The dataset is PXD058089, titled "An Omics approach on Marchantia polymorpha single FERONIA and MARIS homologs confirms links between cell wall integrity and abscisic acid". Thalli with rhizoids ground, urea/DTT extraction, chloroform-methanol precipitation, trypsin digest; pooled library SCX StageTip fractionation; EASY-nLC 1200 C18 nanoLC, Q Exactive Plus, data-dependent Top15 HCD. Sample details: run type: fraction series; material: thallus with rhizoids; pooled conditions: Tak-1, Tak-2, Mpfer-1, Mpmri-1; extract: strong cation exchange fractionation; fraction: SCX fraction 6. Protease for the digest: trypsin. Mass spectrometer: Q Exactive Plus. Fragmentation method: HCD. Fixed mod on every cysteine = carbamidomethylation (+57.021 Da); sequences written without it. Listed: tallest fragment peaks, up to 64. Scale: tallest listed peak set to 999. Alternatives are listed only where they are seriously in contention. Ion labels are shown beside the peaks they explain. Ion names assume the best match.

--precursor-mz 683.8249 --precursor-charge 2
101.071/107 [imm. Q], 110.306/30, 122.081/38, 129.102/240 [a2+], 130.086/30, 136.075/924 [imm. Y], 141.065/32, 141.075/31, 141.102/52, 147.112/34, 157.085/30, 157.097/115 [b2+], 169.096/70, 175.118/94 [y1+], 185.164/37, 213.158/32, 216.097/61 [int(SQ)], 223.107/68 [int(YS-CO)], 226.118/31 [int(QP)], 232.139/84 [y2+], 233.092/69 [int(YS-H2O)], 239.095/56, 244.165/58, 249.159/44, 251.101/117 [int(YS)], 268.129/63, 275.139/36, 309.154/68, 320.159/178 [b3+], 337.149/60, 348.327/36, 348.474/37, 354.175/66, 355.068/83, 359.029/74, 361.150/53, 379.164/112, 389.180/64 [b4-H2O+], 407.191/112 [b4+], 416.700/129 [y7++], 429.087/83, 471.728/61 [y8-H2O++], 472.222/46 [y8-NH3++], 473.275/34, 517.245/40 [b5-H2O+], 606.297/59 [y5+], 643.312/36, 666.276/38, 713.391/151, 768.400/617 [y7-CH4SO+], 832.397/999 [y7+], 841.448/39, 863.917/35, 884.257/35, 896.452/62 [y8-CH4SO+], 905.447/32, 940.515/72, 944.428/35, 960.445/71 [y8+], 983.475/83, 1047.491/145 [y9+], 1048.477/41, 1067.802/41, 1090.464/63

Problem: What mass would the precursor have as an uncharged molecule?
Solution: Subtract 1.00728 from the m/z and multiply the result by 2: 1365.635 Da.

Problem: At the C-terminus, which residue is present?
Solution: Arginine, i.e. R.

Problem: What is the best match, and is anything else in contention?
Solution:
1) GVYSQPENIM[Oxidation]GR, probability 0.99

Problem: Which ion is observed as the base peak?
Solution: m/z 832.397 represents y7+, namely the last 7 residues (PENIMGR), charge 1+.

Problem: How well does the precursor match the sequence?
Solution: Computed m/z 683.8246, giving +0.4 ppm error.

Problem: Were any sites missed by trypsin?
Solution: None.